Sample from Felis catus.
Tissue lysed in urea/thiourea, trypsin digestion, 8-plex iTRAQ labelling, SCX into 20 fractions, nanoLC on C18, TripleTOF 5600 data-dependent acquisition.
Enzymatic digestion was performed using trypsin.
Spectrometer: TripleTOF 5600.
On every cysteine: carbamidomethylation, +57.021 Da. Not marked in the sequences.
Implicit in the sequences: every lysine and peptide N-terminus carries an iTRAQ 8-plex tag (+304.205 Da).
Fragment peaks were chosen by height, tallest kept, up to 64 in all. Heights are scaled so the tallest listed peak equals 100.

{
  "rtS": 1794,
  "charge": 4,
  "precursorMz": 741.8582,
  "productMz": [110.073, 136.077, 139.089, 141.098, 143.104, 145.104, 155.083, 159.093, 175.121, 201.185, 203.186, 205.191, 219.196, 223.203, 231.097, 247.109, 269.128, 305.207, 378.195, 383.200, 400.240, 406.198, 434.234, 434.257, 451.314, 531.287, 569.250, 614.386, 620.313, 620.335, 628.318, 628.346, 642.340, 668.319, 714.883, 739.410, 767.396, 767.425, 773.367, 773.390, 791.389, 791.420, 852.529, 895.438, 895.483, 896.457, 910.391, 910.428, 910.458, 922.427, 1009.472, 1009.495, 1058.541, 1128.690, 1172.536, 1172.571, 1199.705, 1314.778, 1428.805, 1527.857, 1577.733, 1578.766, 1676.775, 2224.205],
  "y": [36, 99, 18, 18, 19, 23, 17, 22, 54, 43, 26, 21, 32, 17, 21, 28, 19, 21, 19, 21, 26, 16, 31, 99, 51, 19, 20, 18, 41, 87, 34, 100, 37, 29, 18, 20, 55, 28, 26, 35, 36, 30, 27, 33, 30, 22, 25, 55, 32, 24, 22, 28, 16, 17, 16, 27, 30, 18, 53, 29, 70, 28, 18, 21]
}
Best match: EWFQYTEVPGNHYVHMNQPQR (prob. 99%)
Modified residues: only the fixed ones
Elemental formula: C127[13C]7H190N37[15N]O37S
Calculated monoisotopic mass: 2963.4080 Da
Precursor error: -1.5 ppm
Intensity explained: 39%
Bond coverage: 12 of 20
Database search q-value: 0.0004
Source protein: AB hydrolase-1 domain-containing protein (SERHL2, A0ABI7YL03)
Residues: 270-290
Order taken from the database: Q4-Y5, T6-E7, P9-H12, N17-Q20
Peak assignments:
- y1+, 175.121
- y5+, 642.340
- y6+, 773.367
- y7+, 910.428
- y8+, 1009.495
- y9+, 1172.571
- y13+, 1577.733
- y14+, 1676.775
- b1+, 434.257
- b2+, 620.335
- b3+, 767.396
- b5+, 1058.541
- y3-NH3+, 383.200
- a3+, 739.410
- int(PGNHYV), 668.319
- imm. H, 110.073
- imm. Y, 136.077
- imm. W, 159.093